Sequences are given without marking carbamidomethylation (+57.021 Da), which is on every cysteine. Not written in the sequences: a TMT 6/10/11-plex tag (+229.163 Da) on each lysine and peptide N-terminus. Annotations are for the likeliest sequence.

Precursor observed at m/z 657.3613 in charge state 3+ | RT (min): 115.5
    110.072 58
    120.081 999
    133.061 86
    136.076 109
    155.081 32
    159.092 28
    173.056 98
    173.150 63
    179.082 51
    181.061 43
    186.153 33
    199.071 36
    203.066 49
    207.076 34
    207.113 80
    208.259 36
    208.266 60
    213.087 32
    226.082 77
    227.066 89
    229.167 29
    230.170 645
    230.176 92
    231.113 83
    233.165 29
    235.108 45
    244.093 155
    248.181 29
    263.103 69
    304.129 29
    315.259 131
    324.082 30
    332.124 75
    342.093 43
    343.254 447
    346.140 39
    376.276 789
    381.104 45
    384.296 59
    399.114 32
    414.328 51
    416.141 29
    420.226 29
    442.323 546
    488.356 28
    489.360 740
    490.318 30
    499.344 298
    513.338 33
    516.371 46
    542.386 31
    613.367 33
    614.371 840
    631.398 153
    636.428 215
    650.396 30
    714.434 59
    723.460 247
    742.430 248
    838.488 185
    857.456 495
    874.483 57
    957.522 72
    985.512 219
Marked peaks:
376.276,y1+ +K
489.360,y2+ +L
636.428,y3+ +F
723.460,y4+ +S
838.488,y5+ +D
343.254,b1+ +L
442.323,b2+ +V
499.344,b3+ +G
614.371,b4+ +D
742.430,b5+ +Q
857.456,b6+ +D
985.512,b7+ +Q
315.259,a1+
414.328,a2+
714.434,a5+
957.522,a7+
173.056,int GD
203.066,int DS
207.113,int SF-CO
235.108,int SF
244.093,int DQ
263.103,int FD
416.141,int GDQD
120.081,immonium F
230.170,intact tag
Sequences that fit:
1) LVGDQDQFDSFLK (99%)
PTMs: only the fixed ones
Molecular formula: C84[13C]8H142N18[15N]2O27
Calculated monoisotopic mass: 1969.0562 Da
Error: +3.0 ppm
Bond coverage: 12 of 12
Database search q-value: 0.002
Measured neutral mass: 1969.062 Da
Specificity: one end was not made by the enzyme
Order not fixed by the main ion series: none

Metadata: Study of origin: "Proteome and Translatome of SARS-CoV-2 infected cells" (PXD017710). Taxon: Homo sapiens. The sample: run type: fraction series; material: cells; fraction: 4. Digest: trypsin. Instrument = Q Exactive HF; fragmentation = HCD.